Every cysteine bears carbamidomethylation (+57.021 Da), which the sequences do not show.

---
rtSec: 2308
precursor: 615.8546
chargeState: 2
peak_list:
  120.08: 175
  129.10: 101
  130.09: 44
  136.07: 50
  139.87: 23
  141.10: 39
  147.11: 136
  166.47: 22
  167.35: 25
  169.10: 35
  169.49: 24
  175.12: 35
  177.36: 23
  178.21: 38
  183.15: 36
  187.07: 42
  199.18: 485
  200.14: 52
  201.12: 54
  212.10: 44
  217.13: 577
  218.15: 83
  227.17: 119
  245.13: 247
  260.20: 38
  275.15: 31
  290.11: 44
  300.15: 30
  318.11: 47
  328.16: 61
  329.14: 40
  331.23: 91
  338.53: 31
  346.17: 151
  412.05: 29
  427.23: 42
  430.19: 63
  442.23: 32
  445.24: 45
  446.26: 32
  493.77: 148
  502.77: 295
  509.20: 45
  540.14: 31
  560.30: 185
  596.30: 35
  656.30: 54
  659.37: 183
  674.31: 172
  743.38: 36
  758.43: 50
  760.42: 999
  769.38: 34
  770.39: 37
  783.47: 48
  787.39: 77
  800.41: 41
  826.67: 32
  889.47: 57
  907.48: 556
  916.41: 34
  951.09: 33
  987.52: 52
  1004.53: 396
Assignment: LIPFTVNDLAK
Probability correct: 99%
Elemental formula: C58H95N13O16; Calculated mass: 1229.7020 Da; Matched intensity: 81%; Bond coverage: 9 of 10; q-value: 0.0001; Protein match: Arginase/agmatinase/formiminoglutamase (Fjoh_4572, A5FB51); Protein positions: 4-14
Explained peaks: 760.42 (y7), 217.13 (int. PF-CO), 907.48 (y8), 199.18 (a2), 1004.53 (y9), 502.77 (y9 2+), 245.13 (int. PF), 560.30 (y5), 659.37 (y6), 120.08 (F immonium), 674.31 (int. PFTVND), 346.17 (int. PFT), 493.77 (y9-H2O 2+), 147.11 (y1), 227.17 (b2), 129.10 (y1-H2O), 331.23 (y3), 218.15 (y2), 430.19 (int. TVND), 328.16 (int. PFT-H2O), 889.47 (y8-H2O), 201.12 (y2-NH3), 200.14 (y2-H2O), 445.24 (y8-H2O 2+), 130.09 (y1-NH3), 329.14 (int. VND), 446.26 (y4), 442.23 (int. VNDL), 300.15 (int. DLA)

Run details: The material is from Flavobacterium johnsoniae UW101. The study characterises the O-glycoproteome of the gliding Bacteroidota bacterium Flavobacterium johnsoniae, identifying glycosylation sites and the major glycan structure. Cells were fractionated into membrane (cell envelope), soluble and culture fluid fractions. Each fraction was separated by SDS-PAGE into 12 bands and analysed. Sample conditions: strain: UW101; material: soluble fraction; extract: SDS-PAGE gel bands, trypsin digest. Cleavage enzyme: trypsin. Instrument = Orbitrap Fusion Lumos.